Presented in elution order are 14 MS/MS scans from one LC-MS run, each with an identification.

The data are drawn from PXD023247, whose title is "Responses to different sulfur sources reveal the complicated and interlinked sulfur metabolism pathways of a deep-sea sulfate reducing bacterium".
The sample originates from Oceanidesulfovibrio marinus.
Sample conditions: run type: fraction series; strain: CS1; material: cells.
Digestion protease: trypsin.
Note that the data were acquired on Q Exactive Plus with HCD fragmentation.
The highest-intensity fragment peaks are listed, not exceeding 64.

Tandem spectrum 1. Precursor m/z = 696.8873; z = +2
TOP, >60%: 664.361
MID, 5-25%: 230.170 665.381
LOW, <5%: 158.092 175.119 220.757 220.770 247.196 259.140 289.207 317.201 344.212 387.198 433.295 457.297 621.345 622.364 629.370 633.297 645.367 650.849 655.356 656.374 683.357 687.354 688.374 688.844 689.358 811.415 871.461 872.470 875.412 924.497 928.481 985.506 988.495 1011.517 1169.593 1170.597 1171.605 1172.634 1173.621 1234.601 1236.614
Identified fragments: 433.295 -> y2 +GK(tmt) | 344.212 -> b1 +(tmt)-N | 457.297 -> b2 +L | 688.374 -> parent-NH3²⁺ | 230.170 -> whole tag
Match: (tmt)-NLNNM(ox)QGK(tmt)
Probability correct: 90%
Other possibilities: none
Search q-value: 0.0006
Likely also present: (tmt)-SM(ox)GPEGAIQTR/2 at m/z 696.36, with 175.119 -> y1 | 645.367 -> y6 | 871.461 -> y8 | 875.412 -> b7 | 928.481 -> y9 | 988.495 -> b8

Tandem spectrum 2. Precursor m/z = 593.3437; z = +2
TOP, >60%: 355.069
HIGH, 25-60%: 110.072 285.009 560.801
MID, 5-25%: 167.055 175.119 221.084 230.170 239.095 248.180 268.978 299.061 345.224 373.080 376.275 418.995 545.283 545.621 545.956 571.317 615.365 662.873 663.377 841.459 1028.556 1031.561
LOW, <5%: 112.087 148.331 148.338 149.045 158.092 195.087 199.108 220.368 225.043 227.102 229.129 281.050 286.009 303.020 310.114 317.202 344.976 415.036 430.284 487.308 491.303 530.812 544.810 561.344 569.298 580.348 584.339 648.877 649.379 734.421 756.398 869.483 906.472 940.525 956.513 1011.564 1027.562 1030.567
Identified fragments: 175.119 -> y1 +R | 345.224 -> y3 +VA | 571.317 -> y5 +PE | 756.398 -> y7 +GQ | 869.483 -> y8 +L | 317.202 -> b1 +(tmt)-S | 430.284 -> b2 +L | 487.308 -> b3 +G | 615.365 -> b4 +Q | 841.459 -> b6 +PE | 940.525 -> b7 +V | 1011.564 -> b8 +A | 158.092 -> y1-NH3 | 229.129 -> y2-NH3 | 584.339 -> parent-H2O²⁺ | 112.087 -> imm(R-NH3) | 230.170 -> whole tag
Match: (tmt)-SLGQPEVAR
Probability correct: 90%
Other possibilities: none
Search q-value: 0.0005

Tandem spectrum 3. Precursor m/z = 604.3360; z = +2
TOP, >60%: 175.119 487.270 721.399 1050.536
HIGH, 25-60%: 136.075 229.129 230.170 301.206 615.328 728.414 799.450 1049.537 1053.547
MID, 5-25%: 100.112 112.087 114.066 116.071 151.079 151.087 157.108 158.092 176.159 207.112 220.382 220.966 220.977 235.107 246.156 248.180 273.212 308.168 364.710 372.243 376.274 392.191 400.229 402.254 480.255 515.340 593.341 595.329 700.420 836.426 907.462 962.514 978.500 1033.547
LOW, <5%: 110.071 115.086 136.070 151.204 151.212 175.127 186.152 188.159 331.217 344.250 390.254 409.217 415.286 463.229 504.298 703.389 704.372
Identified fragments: 175.119 -> y1 +R | 246.156 -> y2 +A | 409.217 -> y3 +Y | 480.255 -> y4 +A | 593.341 -> y5 +I | 721.399 -> y6 +Q | 836.426 -> y7 +D | 907.462 -> y8 +A | 301.206 -> b1 +(tmt)-A | 372.243 -> b2 +A | 487.270 -> b3 +D | 615.328 -> b4 +Q | 728.414 -> b5 +I | 799.450 -> b6 +A | 962.514 -> b7 +Y | 1033.547 -> b8 +A | 157.108 -> y1-H2O | 158.092 -> y1-NH3 | 229.129 -> y2-NH3 | 392.191 -> y3-NH3 | 463.229 -> y4-NH3 | 704.372 -> y6-NH3 | 273.212 -> a1 | 344.250 -> a2 | 700.420 -> a5 | 595.329 -> parent-H2O²⁺ | 207.112 -> int. AY-CO | 235.107 -> int. AY | 112.087 -> imm(R-NH3) | 136.075 -> imm(Y) | 230.170 -> whole tag
Match: (tmt)-AADQIAYAR
Probability correct: 99%
Other possibilities: none
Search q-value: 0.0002

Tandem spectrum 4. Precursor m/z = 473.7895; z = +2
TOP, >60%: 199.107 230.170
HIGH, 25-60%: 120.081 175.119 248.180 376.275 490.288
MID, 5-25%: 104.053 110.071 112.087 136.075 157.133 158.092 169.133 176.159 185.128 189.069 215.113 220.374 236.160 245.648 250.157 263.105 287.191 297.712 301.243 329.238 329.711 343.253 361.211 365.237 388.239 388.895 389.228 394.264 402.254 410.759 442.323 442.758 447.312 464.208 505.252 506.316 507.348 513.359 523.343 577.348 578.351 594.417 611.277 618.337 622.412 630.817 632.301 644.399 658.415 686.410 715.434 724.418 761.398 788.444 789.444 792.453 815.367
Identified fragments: 175.119 -> y1 +R | 505.252 -> y5 | 618.337 -> y6 +I | 329.238 -> b1 +(tmt)-V | 442.323 -> b2 +I | 513.359 -> b3 +A | 644.399 -> b4 +M | 715.434 -> b5 +A | 158.092 -> y1-NH3 | 215.113 -> y2-NH3 | 301.243 -> a1 | 104.053 -> imm(M) | 112.087 -> imm(R-NH3) | 230.170 -> whole tag
Match: (tmt)-VIAMAGR
Probability correct: 99%
Other possibilities: none
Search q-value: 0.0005

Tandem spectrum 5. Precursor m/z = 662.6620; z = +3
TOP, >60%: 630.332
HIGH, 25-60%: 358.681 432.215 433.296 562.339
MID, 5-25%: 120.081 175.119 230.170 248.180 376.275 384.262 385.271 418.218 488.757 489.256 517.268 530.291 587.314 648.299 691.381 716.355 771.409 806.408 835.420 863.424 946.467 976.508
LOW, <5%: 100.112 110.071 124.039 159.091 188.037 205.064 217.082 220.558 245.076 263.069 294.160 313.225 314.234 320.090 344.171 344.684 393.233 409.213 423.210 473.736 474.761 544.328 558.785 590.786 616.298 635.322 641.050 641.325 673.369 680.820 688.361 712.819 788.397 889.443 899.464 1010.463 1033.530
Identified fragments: 376.275 -> y1 +K(tmt) | 433.296 -> y2 +G | 562.339 -> y3 +E | 691.381 -> y4 +E | 806.408 -> y5 +D | 1010.463 -> y7 +GM(ox) | 393.233 -> b1 +(tmt)-Y | 530.291 -> b2 +H | 587.314 -> b3 +G | 294.160 -> b3²⁺ | 716.355 -> b4 +E | 358.681 -> b4²⁺ | 863.424 -> b5 +F | 432.215 -> b5²⁺ | 976.508 -> b6 +L | 488.757 -> b6²⁺ | 1033.530 -> b7 +G | 517.268 -> b7²⁺ | 590.786 -> b8²⁺ +M(ox) | 648.299 -> b9²⁺ +D | 712.819 -> b10²⁺ +E | 544.328 -> y3-H2O | 673.369 -> y4-H2O | 788.397 -> y5-H2O | 889.443 -> y6-CH4SO | 946.467 -> y7-CH4SO | 423.210 -> b5-H2O²⁺ | 688.361 -> a4 | 641.325 -> parent-CH4SO³⁺ | 205.064 -> int. GM(ox) | 217.082 -> int. DE-CO | 245.076 -> int. DE | 263.069 -> int. M(ox)D | 320.090 -> int. GM(ox)D | 110.071 -> imm(H) | 120.081 -> imm(F) | 230.170 -> whole tag
Match: (tmt)-YHGEFLGM(ox)DEEGK(tmt)
Probability correct: 99%
Other possibilities: none
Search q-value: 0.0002

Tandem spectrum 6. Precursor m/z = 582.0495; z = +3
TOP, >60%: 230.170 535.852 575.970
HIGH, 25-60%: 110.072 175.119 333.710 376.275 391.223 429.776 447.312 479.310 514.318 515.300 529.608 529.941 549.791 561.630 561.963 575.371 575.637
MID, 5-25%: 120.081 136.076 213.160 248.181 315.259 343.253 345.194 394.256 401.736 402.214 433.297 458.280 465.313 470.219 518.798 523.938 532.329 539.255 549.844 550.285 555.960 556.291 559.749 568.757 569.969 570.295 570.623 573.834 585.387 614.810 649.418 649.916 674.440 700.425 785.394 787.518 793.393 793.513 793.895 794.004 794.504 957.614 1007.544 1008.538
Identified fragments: 376.275 -> y1 +K(tmt) | 447.312 -> y2 +A | 575.371 -> y3 +Q | 674.440 -> y4 +V | 394.256 -> b3²⁺ +(tmt)-K(tmt)AE | 429.776 -> b4²⁺ +A | 957.614 -> b5 +V | 479.310 -> b5²⁺ | 535.852 -> b6²⁺ +L | 585.387 -> b7²⁺ +V | 649.418 -> b8²⁺ +Q | 230.170 -> whole tag | 649.916 -> b8²⁺ M+1
Match: (tmt)-K(tmt)AEAVLVQAK(tmt)
Probability correct: 99%
Other possibilities: none
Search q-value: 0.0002

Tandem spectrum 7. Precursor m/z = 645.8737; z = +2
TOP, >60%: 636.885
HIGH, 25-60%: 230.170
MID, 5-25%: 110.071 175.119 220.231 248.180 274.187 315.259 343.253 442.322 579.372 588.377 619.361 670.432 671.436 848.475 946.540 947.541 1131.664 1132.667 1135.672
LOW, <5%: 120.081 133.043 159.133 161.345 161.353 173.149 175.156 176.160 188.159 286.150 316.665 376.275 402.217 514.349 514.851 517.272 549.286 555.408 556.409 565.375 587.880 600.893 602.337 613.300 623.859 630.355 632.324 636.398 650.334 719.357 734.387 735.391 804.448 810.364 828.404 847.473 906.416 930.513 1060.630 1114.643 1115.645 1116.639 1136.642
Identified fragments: 175.119 -> y1 +R | 804.448 -> b5 | 1116.639 -> b8 +LAQ | 286.150 -> y2-NH3 | 230.170 -> whole tag
Match: (tmt)-TQMLTLAQR
Probability correct: 90%
Other possibilities: none
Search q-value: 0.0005

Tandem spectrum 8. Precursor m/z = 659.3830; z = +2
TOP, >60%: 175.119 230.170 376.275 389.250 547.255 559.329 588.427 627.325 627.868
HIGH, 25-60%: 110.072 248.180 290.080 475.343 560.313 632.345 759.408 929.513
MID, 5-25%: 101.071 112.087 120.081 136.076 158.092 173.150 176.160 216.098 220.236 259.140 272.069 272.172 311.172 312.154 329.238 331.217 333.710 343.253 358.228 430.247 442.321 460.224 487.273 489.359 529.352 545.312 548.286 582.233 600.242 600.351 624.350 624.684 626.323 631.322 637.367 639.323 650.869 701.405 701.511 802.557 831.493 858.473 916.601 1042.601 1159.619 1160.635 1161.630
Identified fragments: 175.119 -> y1 +R | 389.250 -> y3 +LT | 831.493 -> y7 | 358.228 -> b1 +(tmt)-Q | 487.273 -> b2 +E | 600.351 -> b3 +I | 701.405 -> b4 +T | 929.513 -> b6 +LD | 1042.601 -> b7 +L | 158.092 -> y1-NH3 | 259.140 -> y2-NH3 | 650.869 -> parent-NH3²⁺ | 101.071 -> imm(Q) | 112.087 -> imm(R-NH3) | 230.170 -> whole tag
Match: (tmt)-QEITLDLTR
Probability correct: 99%
Other possibilities: none
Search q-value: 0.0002

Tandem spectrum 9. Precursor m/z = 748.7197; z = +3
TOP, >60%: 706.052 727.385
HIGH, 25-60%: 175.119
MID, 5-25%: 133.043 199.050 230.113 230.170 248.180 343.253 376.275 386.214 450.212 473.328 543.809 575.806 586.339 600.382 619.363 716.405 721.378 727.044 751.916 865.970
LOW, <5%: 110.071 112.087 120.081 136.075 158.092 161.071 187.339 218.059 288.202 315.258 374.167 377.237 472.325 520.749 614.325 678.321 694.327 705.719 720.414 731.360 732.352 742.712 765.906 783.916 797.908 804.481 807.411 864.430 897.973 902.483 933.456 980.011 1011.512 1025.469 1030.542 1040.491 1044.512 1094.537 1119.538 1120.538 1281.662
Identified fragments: 175.119 -> y1 +R | 450.212 -> y3 +M(ox)Q | 678.321 -> y5 +LD | 575.806 -> y7²⁺ +K(tmt)D | 343.253 -> b1 +(tmt)-L | 586.339 -> b3 +QD | 1094.537 -> b7 | 783.916 -> b9²⁺ +K(tmt)D | 897.973 -> b11²⁺ +LD | 158.092 -> y1-NH3 | 386.214 -> y3-CH4SO | 614.325 -> y5-CH4SO | 543.809 -> y7-CH4SO²⁺ | 1030.542 -> b7-CH4SO | 315.258 -> a1 | 727.385 -> parent-CH4SO³⁺ | 742.712 -> parent-H2O³⁺ | 112.087 -> imm(R-NH3) | 120.081 -> imm(F) | 230.170 -> whole tag
Match: (tmt)-LQDVFM(ox)DK(tmt)DLDM(ox)QR
Probability correct: 90%
Other possibilities: none
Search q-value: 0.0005

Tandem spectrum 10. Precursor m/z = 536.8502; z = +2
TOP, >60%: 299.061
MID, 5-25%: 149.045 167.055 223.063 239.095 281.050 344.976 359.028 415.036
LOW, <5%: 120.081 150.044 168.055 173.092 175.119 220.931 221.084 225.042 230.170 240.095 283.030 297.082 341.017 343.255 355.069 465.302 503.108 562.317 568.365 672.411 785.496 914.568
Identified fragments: 175.119 -> y1 +R | 672.411 -> b4 | 785.496 -> b5 +L | 230.170 -> whole tag
Match: (tmt)-ELTVLLR
Probability correct: 90%
Other possibilities: none
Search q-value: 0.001

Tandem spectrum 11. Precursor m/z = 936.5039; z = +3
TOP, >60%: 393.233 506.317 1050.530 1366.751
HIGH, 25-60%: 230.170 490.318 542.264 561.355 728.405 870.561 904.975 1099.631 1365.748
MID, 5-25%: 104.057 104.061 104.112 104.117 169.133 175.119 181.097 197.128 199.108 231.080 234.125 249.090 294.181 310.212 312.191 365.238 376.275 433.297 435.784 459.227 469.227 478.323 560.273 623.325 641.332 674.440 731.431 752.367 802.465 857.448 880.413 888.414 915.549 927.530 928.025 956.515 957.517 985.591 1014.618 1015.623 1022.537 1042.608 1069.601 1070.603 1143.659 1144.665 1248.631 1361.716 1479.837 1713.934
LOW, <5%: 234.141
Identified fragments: 376.275 -> y1 +K(tmt) | 433.297 -> y2 +G | 490.318 -> y3 +G | 561.355 -> y4 +A | 674.440 -> y5 +I | 870.561 -> y7 +PV | 435.784 -> y7²⁺ | 985.591 -> y8 +D | 1042.608 -> y9 +G | 1099.631 -> y10 +G | 393.233 -> b1 +(tmt)-Y | 623.325 -> b3 +TE | 752.367 -> b4 +E | 1050.530 -> b7 +QGI | 1248.631 -> b9 +PT | 1361.716 -> b10 +I | 365.238 -> a1 | 1022.537 -> a7 | 169.133 -> int. PV-CO | 181.097 -> int. PT-H2O | 197.128 -> int. PV | 199.108 -> int. PT | 231.080 -> int. M(ox)T-H2O | 249.090 -> int. M(ox)T | 294.181 -> int. IPT-H2O | 310.212 -> int. PVI | 312.191 -> int. IPT | 459.227 -> int. PTIM(ox) | 560.273 -> int. PTIM(ox)T | 230.170 -> whole tag
Match: (tmt)-YTEEQGIPTIM(ox)TVGGDPVIAGGK(tmt)
Probability correct: 99%
Other possibilities: none
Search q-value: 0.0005
Likely also present: (tmt)-YLPQAIVEPGNLTAR/2 at m/z 936.04, with 175.119 -> y1 | 506.317 -> b2 | 728.405 -> y7 | 731.431 -> b4 | 802.465 -> b5 | 857.448 -> y8 | 915.549 -> b6 | 956.515 -> y9 | 1014.618 -> b7 | 1069.601 -> y10 | 1143.659 -> b8 | 1365.748 -> y13

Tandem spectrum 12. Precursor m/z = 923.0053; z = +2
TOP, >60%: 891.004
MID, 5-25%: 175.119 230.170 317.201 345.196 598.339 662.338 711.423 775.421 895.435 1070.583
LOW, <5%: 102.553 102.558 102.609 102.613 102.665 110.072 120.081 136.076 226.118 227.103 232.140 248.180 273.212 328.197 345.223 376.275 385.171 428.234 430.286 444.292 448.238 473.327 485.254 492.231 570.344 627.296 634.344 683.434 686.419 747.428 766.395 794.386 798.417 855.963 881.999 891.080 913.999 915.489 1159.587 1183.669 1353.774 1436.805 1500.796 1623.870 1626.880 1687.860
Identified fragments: 175.119 -> y1 +R | 232.140 -> y2 +G | 345.223 -> y3 +I | 444.292 -> y4 +V | 686.419 -> y6 +IE | 1070.583 -> y10 | 1183.669 -> y11 +I | 1353.774 -> y13 +GL | 345.196 -> b1 +(tmt)-D | 492.231 -> b2 +M(ox) | 662.338 -> b4 +GL | 775.421 -> b5 +I | 1159.587 -> b9 | 328.197 -> y3-NH3 | 1436.805 -> y14-CH4SO | 428.234 -> b2-CH4SO | 485.254 -> b3-CH4SO | 598.339 -> b4-CH4SO | 711.423 -> b5-CH4SO | 317.201 -> a1 | 634.344 -> a4 | 747.428 -> a5 | 891.004 -> parent-CH4SO²⁺ | 913.999 -> parent-H2O²⁺ | 385.171 -> int. PGTE | 627.296 -> int. PGTEIE | 230.170 -> whole tag
Match: (tmt)-DM(ox)GLIPGTEIEVIGR
Probability correct: 99%
Other possibilities: none
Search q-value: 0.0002

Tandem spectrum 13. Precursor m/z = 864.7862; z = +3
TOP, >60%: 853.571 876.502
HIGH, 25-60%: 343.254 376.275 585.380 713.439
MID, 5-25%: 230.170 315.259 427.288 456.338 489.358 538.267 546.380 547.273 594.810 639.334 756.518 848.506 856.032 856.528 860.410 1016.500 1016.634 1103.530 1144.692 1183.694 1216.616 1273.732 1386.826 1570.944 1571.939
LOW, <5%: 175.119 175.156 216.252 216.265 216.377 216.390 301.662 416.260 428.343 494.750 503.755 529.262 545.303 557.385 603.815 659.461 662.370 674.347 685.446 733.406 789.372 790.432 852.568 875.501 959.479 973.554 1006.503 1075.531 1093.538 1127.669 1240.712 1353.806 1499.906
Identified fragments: 175.119 -> y1 +R | 416.260 -> y3 +QL | 545.303 -> y4 +E | 674.347 -> y5 +E | 789.372 -> y6 +D | 860.410 -> y7 +A | 959.479 -> y8 +V | 1016.500 -> y9 +G | 1103.530 -> y10 +S | 1216.616 -> y11 +L | 662.370 -> b4 | 733.406 -> b5 +A | 790.432 -> b6 +G | 1006.503 -> b8 +SE | 1093.538 -> b9 +S | 1075.531 -> b9-H2O | 230.170 -> whole tag
Match: (tmt)-TM(ox)LAAGSESLAVLSGVADEEQLR
Probability correct: 90%
Other possibilities: none
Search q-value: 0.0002

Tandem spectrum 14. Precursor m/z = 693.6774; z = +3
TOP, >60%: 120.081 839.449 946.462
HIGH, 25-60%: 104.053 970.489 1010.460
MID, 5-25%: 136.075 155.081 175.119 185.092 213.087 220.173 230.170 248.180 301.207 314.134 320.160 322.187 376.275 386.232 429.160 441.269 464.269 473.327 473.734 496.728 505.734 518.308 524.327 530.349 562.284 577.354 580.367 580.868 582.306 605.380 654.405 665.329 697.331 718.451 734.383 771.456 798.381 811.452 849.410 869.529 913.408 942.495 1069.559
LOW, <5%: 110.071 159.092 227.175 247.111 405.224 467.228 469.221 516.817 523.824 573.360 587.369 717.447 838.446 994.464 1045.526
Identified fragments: 175.119 -> y1 +R | 322.187 -> y2 +F | 469.221 -> y3 +M(ox) | 582.306 -> y4 +L | 697.331 -> y5 +D | 798.381 -> y6 +T | 913.408 -> y7 +D | 1010.460 -> y8 +P | 505.734 -> y8²⁺ | 301.207 -> b1 +(tmt)-A | 464.269 -> b2 +Y | 577.354 -> b3 +I | 839.449 -> b5 +DF | 970.489 -> b6 +M | 1069.559 -> b7 +V | 405.224 -> y3-CH4SO | 518.308 -> y4-CH4SO | 734.383 -> y6-CH4SO | 849.410 -> y7-CH4SO | 946.462 -> y8-CH4SO | 473.734 -> y8-CH4SO²⁺ | 496.728 -> y8-H2O²⁺ | 1045.526 -> y9-CH4SO | 811.452 -> a5 | 942.495 -> a6 | 185.092 -> int. PD-CO | 213.087 -> int. PD | 314.134 -> int. PDT | 429.160 -> int. PDTD | 104.053 -> imm(M) | 120.081 -> imm(F) | 136.075 -> imm(Y) | 230.170 -> whole tag
Match: (tmt)-AYIDFMVPDTDLM(ox)FR
Probability correct: 99%
Other possibilities: none
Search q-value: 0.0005